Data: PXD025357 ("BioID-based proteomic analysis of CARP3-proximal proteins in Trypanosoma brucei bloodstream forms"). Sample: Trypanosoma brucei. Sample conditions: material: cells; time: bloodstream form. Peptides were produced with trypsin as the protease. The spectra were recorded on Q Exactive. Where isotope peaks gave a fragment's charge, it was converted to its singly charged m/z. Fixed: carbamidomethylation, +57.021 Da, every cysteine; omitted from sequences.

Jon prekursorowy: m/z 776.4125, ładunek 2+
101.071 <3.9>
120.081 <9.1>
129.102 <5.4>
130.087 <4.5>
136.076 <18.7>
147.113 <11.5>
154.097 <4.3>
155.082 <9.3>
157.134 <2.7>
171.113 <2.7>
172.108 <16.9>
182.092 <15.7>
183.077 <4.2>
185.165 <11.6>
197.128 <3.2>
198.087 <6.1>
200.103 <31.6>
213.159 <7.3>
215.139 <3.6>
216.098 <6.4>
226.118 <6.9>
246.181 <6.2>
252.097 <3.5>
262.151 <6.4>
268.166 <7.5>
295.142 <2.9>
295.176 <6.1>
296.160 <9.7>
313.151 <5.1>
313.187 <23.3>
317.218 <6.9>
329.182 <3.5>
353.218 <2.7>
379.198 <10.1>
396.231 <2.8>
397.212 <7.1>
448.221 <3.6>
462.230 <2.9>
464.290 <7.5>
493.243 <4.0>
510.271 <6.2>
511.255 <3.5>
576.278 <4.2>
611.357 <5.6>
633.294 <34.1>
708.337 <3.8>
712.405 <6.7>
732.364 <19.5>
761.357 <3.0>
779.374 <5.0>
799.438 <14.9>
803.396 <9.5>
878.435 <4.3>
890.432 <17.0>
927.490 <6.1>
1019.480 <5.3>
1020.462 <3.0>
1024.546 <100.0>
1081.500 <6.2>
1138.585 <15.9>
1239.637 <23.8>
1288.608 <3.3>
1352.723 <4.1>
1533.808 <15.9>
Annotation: 147.113 y1; 246.181 y2; 317.218 y3; 464.290 y4; 611.357 y5; 712.405 y6; 799.438 y7; 927.490 y8; 1024.546 y9; 1138.585 y10; 1239.637 y11; 1352.723 y12; 200.103 b2; 313.187 b3; 129.102 y1-H2O; 130.087 y1-NH3; 182.092 b2-H2O; 183.077 b2-NH3; 295.176 b3-H2O; 296.160 b3-NH3; 396.231 b4-H2O; 397.212 b4-NH3; 510.271 b5-H2O; 511.255 b5-NH3; 101.071 a1; 172.108 a2; 171.113 int. AV; 197.128 int. IT-H2O; 198.087 int. TN-H2O; 215.139 int. IT; 216.098 int. TN; 226.118 int. PQ; 295.142 int. FF; 313.151 int. TNP; 329.182 int. ITN; 708.337 int. PQSTFF; 120.081 imm(F)
Peptide: QAITNPQSTFFAVK
P(correct): 99%
Elemental formula: C71H110N18O21; Calculated mass: 1550.8093 Da; Error: +0.7 ppm; Matched intensity: 64%; Cleavages seen: 12 of 13; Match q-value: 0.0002; Neutral mass: 1550.810 Da